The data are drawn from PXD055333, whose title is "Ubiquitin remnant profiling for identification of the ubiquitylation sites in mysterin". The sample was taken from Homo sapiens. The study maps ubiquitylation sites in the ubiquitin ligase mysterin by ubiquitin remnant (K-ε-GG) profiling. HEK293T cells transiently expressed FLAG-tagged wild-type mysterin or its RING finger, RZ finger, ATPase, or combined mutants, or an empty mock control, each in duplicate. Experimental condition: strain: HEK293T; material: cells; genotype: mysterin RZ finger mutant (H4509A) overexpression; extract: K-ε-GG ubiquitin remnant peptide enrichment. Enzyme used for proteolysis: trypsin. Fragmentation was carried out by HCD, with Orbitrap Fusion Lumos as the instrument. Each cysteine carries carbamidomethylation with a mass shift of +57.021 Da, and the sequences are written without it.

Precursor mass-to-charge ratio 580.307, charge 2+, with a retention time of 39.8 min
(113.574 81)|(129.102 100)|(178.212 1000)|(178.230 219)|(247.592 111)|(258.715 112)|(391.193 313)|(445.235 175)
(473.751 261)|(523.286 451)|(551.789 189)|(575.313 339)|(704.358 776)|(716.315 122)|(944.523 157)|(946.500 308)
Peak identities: y3 +SER at 391.193, y5 +AL at 575.313, y6 +E at 704.358, y7 +K(+114.04) at 946.500, y7++ at 473.751, y8++ +V at 523.286
Ranked matches:
#1 GGVK(+114.04)EALSER, probability 0.99
Mods: a diglycine remnant of ubiquitin on K4
Formula: C47H82N16O18
Monoisotopic mass: 1158.5993 Da
Explained intensity: 52%
Bond coverage: 5 of 9